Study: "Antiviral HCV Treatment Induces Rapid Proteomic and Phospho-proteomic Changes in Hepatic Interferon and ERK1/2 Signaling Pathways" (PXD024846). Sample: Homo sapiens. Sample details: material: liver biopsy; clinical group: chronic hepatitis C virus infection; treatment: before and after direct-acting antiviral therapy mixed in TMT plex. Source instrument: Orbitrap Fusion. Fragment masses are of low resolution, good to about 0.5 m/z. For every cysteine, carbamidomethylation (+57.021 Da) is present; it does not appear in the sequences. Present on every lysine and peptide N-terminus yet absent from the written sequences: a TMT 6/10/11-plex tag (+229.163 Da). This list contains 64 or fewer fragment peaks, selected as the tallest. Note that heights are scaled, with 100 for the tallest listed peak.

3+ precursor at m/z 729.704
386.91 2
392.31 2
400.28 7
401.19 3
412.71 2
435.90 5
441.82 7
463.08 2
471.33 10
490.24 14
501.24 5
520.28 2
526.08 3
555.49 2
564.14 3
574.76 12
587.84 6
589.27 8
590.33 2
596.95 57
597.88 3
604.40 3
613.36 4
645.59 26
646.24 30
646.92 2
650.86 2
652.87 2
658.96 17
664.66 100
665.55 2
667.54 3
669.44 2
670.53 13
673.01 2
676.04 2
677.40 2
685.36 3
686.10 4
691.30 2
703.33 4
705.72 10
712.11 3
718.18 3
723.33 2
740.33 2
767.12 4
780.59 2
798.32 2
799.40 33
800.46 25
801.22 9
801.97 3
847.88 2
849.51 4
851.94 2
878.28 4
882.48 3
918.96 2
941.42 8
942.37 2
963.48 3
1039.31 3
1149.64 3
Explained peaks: 441.82 -> y6-H3PO4(2+), 471.33 -> b7-H3PO4(2+), 490.24 -> y2, 501.24 -> b2, 574.76 -> y8(2+), 589.27 -> y3, 590.33 -> y3 isotope, 646.24 -> b10-H3PO4(2+), 799.40 -> y5, 882.48 -> y6-H3PO4, 941.42 -> b7-H3PO4, 942.37 -> b7-H3PO4 isotope, 1039.31 -> b7
First choice: RDQTAS[Phospho]APAT[Phospho]PLVNK
Assignment confidence: fair
Close rivals: RDQT[Phospho]ASAPAT[Phospho]PLVNK (speculative)
Protein match: Cordon-bleu protein-like 1 (COBLL1, Q53SF7) | Measured neutral mass: 2186.090 Da